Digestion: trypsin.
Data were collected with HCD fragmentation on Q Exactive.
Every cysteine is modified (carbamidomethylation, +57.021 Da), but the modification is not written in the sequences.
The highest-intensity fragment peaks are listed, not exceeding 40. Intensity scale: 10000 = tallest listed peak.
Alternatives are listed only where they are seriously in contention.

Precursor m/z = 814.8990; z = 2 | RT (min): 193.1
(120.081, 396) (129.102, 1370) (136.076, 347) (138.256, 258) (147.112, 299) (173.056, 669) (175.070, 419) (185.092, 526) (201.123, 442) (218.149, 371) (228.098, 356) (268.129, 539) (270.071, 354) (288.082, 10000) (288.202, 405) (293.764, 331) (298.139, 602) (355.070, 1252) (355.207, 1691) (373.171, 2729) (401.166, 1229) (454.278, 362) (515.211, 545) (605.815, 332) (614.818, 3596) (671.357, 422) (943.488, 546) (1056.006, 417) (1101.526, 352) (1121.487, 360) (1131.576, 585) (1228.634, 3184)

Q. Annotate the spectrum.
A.
288.08,b3
614.82,y12²⁺
1228.63,y12
373.17,a4
355.21,y3
129.10,y1-H2O
401.17,b4
173.06,b2
1131.58,y11
943.49,y9
515.21,int PSTGGD
185.09,int PS
201.12,y2-NH3
671.36,y13²⁺
120.08,immonium F
218.15,y2
454.28,y4
270.07,b3-H2O
605.82,y12-H2O²⁺
147.11,y1

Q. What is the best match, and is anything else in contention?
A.
1) N(+0.98)GDLPSTGGDIFVHAK (0.98)

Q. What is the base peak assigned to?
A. m/z 288.082 is labelled b3, which refers to the first 3 residues (NGD), charge 1+.